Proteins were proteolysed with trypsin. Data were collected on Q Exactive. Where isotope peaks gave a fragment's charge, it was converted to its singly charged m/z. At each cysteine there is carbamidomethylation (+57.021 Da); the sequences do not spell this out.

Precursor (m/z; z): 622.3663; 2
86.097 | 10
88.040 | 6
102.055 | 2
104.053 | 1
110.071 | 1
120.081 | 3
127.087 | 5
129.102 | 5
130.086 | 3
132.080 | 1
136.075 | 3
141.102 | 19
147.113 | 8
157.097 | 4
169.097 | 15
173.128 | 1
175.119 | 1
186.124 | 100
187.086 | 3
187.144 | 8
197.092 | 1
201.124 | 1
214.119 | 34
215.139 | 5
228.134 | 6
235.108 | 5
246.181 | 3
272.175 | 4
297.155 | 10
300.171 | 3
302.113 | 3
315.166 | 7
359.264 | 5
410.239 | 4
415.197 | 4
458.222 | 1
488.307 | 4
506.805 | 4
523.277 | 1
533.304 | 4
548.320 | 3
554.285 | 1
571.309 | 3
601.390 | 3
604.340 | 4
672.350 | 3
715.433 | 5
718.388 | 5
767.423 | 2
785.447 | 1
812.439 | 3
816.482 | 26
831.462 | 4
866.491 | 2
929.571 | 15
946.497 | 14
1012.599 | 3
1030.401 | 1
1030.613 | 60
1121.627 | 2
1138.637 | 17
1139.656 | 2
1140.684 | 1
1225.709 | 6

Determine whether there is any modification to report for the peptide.
No modifications to list.

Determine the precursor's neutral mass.
(m/z − 1.00728) × 2 = 1242.718 Da.

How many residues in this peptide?
Residue count: 11.

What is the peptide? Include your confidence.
{"NVTLTNIELVK": "99%"}

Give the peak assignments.
imm L/I = 86.097, imm E = 102.055, y1-H2O = 129.102, y1-NH3 = 130.086, y1 = 147.113, internal VT-CO = 173.128, a2 = 186.124, internal TL-CO = 187.144, b2-NH3 = 197.092, internal VT = 201.124, b2 = 214.119, internal TL = 215.139, internal NI = 228.134, y2 = 246.181, b3-H2O = 297.155, b3 = 315.166, y3 = 359.264, b4-H2O = 410.239, internal TNIE = 458.222, y4 = 488.307, y9-H2O(2+) = 506.805, y5 = 601.390, y6 = 715.433, y7 = 816.482, y8 = 929.571, y9-H2O = 1012.599, y9 = 1030.613

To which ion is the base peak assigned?
For m/z 186.124, the assignment is a2: the first 2 residues (NV), charge 1+, minus CO.

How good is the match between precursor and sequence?
The error is -0.2 ppm relative to the theoretical m/z of 622.3665.

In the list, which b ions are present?
b2 and b3.